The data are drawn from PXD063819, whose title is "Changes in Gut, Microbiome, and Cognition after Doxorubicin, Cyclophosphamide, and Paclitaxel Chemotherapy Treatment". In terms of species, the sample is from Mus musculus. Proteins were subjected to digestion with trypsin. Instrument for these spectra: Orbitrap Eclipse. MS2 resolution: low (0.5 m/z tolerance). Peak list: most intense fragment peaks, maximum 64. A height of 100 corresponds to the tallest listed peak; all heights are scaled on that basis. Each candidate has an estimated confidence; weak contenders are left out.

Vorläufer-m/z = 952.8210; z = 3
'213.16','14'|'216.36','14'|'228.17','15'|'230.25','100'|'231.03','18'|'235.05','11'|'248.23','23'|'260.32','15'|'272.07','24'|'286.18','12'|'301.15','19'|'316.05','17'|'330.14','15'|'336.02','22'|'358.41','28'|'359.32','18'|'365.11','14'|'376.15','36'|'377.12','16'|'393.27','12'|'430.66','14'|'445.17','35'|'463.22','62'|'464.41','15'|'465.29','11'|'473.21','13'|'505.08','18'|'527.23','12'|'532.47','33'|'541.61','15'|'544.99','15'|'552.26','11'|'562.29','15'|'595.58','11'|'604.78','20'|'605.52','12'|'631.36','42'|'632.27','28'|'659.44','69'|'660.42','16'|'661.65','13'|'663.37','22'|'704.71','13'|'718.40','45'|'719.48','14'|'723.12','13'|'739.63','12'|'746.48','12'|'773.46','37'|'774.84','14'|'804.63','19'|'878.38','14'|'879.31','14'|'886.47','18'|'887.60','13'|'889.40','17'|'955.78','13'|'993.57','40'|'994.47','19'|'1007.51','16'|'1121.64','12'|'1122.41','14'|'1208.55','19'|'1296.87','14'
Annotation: y1 376.15 | y2 463.22 | y3 562.29 | y4 659.44 | y5 773.46 | y6 886.47 | b2 445.17 | b3 532.47 | b4 631.36 | b5 718.40 | b6 878.38 | b7 993.57 | b8 1121.64 | b9 1208.55 | a1 or y4(2+) 330.14 | b1 or y1-H2O 358.41 | y2 M+1 464.41 | y4 M+1 660.42 | b5 M+1 719.48 | y6 M+1 887.60 | b7 M+1 994.47
Possible sequences:
* [TMT6plex]-QSSVSC[Carbamidomethyl]DQSSQLVSM[Oxidation]TLNPVSK[TMT6plex] [near certain, 99%]
Chemical formula: C112[13C]8H204N30[15N]2O43S2
Precursor error: +0.0 ppm
Matched intensity: 44%
Bond coverage: 14 of 21
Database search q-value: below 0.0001
Protein's organism: Mus musculus
Precursor neutral mass: 2855.441 Da